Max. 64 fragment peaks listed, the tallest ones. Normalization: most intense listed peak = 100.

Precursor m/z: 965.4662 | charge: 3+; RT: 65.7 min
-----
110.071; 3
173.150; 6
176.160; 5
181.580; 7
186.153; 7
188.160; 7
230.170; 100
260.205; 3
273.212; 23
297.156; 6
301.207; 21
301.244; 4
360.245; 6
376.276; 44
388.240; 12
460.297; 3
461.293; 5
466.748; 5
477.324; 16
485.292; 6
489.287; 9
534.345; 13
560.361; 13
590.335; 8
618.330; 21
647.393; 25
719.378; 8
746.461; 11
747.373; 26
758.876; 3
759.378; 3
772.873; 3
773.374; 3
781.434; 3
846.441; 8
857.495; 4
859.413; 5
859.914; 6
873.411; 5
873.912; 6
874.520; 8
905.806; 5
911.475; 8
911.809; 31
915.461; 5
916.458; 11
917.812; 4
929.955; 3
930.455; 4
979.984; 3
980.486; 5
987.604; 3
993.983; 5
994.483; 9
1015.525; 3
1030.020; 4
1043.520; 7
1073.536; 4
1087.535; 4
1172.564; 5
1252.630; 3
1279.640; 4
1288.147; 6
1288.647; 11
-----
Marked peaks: 376.276 is y1 +K[TMT6plex] | 477.324 is y2 +T | 301.207 is b1 +[TMT6plex]-A | 388.240 is b2 +S | 489.287 is b3 +T | 618.330 is b4 +E | 747.373 is b5 +E | 846.441 is b6 +V | 460.297 is y2-NH3 | 560.361 is y3-CH4SO | 647.393 is y4-CH4SO | 746.461 is y5-CH4SO | 874.520 is y6-CH4SO | 987.604 is y7-CH4SO | 915.461 is b7-H3PO4 | 1043.520 is b8-H3PO4 | 1172.564 is b9-H3PO4 | 772.873 is b12-H3PO4^2+ | 873.411 is b14-H3PO4^2+ | 929.955 is b15-H3PO4^2+ | 993.983 is b16-H3PO4^2+ | 273.212 is a1 | 360.245 is a2 | 461.293 is a3 | 590.335 is a4 | 719.378 is a5 | 230.170 is intact tag | 773.374 is b12-H3PO4^2+ iso1 | 873.912 is b14-H3PO4^2+ iso1 | 930.455 is b15-H3PO4^2+ iso1 | 994.483 is b16-H3PO4^2+ iso1
Peptide: [TMT6plex]-ASTEEVS[Phospho]QERSENSIQVSM[Oxidation]TK[TMT6plex]
How sure: 90%
Also possible: [TMT6plex]-ASTEEVSQERS[Phospho]ENSIQVSM[Oxidation]TK[TMT6plex] (prob. 10%)
Too few site-determining ions to place the modification firmly.
Modifications: a TMT 6/10/11-plex tag on the N-terminus, phosphorylation on S7, oxidation on M19 and a TMT 6/10/11-plex tag on K21; Calculated monoisotopic mass: 2893.3782 Da; Mass error: -0.5 ppm; Explained intensity: 68%; Organism: Plasmodium falciparum; Precursor neutral mass: 2893.377 Da; Order taken from the database: S7-M19

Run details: The material is from Plasmodium falciparum 3D7. Recorded for this sample: strain: 3D7 DiCre PP7-HA:loxP; material: schizonts (saponin-lysed parasite pellet); medium: RPMI 1640 with Albumax II in human erythrocytes; extract: SMOAC phosphopeptide enrichment, basic reversed-phase fractionation; tmt channels: vehicle (DMSO) vs rapamycin-induced PP7 disruption, 5 each; fraction: fraction 4. Proteins were subjected to digestion with trypsin. Instrument and fragmentation method: Orbitrap Eclipse, HCD.